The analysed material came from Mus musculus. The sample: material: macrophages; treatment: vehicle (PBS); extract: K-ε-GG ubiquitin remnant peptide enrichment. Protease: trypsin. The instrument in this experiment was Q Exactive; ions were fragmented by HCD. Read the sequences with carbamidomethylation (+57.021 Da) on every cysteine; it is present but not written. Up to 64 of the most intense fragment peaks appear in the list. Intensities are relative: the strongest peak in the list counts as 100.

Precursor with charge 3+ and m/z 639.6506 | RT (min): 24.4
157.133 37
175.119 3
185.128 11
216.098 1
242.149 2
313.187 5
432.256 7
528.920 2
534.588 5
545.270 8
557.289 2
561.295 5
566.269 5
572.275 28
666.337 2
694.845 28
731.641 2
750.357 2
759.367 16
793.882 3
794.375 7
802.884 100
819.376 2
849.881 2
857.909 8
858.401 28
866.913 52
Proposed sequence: ALQSEGK(+114.04)NREEEAVSR - 0.99
Mods: a diglycine remnant of ubiquitin on K7 | Formula: C76H129N27O31 | Calculated mass: 1915.9348 Da | Intensity explained: 88% | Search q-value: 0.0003 | Source protein: Uncharacterized protein (Gvin4, Q8C9P2) | Organism: Mus musculus
Ions assigned: 175.12 y_1; 432.26 y_4; 561.30 y_5; 819.38 y_7; 545.27 y_9 2+; 666.34 y_10 2+; 694.85 y_11 2+; 759.37 y_12 2+; 802.88 y_13 2+; 866.91 y_14 2+; 185.13 b_2; 313.19 b_3; 750.36 y_12-H2O 2+; 793.88 y_13-H2O 2+; 794.38 y_13-NH3 2+; 857.91 y_14-H2O 2+; 858.40 y_14-NH3 2+; 157.13 a_2; 216.10 internal QS; 242.15 internal LQ